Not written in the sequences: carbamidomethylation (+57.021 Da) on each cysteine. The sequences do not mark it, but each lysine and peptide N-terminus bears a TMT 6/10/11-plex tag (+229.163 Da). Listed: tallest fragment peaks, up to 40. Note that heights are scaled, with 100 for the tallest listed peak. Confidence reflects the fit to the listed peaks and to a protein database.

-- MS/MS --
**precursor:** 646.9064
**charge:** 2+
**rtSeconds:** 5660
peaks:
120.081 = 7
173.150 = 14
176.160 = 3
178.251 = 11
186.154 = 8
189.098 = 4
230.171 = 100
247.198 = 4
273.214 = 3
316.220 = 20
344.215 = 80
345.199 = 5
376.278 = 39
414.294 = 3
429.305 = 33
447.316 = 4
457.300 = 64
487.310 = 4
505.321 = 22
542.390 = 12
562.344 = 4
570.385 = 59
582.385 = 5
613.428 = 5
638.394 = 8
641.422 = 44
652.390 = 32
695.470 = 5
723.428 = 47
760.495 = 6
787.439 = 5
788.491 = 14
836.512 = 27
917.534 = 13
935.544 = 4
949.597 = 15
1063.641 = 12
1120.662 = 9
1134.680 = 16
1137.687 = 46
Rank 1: NLLAFEK (99%)
Backbone bonds with an ion: 6 of 6
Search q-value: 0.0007
Explained peaks:
376.278,y1
505.321,y2
652.390,y3
723.428,y4
836.512,y5
949.597,y6
344.215,b1
457.300,b2
570.385,b3
641.422,b4
788.491,b5
917.534,b6
487.310,y2-18
316.220,a1
429.305,a2
542.390,a3
613.428,a4
760.495,a5
638.394,p-17(2+)
120.081,Imm-F
230.171,whole tag

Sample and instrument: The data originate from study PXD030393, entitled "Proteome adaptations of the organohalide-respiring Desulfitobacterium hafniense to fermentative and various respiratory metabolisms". The origin of the sample is Desulfitobacterium hafniense DCB-2. Conditions of this sample: strain: DCB-2; material: cells; extract: OFF-Gel peptide fraction; fraction: 07. Enzymatic digestion was performed using trypsin. Spectra were acquired by HCD fragmentation; the instrument was Orbitrap Fusion Lumos.